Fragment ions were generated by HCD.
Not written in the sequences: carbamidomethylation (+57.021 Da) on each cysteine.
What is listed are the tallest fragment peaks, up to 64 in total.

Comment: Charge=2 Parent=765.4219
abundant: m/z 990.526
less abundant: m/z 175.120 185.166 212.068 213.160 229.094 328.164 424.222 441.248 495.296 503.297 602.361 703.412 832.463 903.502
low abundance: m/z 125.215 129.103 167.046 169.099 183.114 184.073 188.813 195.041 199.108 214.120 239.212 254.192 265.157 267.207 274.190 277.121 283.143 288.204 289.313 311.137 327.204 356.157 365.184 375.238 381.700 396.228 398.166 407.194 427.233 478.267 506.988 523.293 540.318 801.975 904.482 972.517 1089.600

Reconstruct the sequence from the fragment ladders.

Neutral mass 1528.829 Da (precursor m/z 765.4219, 2+).

We read the y series from the C-terminus, starting from water plus a proton (19.018):
y1 175.120: +156.102 = R
y2 274.190: +99.070 = V
y3 375.238: +101.048 = T
y4 503.297: +128.059 = Q
y5 602.361: +99.064 = V
y6 703.412: +101.051 = T
y7 832.463: +129.051 = E
y8 903.502: +71.039 = A
y9 990.526: +87.024 = S
y10 1089.600: +99.074 = V
The last y ion falls 440.24 short of MH+, which corresponds to unidentified residues

b ladder, starting at 1.007 for a proton, read from the N-terminus:
b2 213.160: +212.153 = possibly L/I + V
b3 327.204: +114.044 = N
b4 441.248: +114.044 = N
b5 540.318: +99.070 = V

Together the steps give <gap 212.153>NNVSAETVQTVR, with each open stretch written as its mass.

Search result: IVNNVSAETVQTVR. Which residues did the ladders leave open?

The gap of 212.153 is IV, calculated 212.152.
The peptide's calculated mass is 1528.821 Da.

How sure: almost certain
Annotated peaks: {"y1": 175.120, "y2": 274.190, "y3": 375.238, "y4": 503.297, "y5": 602.361, "y6": 703.412, "y7": 832.463, "y8": 903.502, "y9": 990.526, "y10": 1089.600, "b2": 213.160, "b3": 327.204, "b4": 441.248, "b5": 540.318, "y9-H2O": 972.517, "b4-NH3": 424.222, "b5-NH3": 523.293, "a2": 185.166, "int VN": 214.120, "int NN": 229.094, "int VNN": 328.164, "int VNNV": 427.233}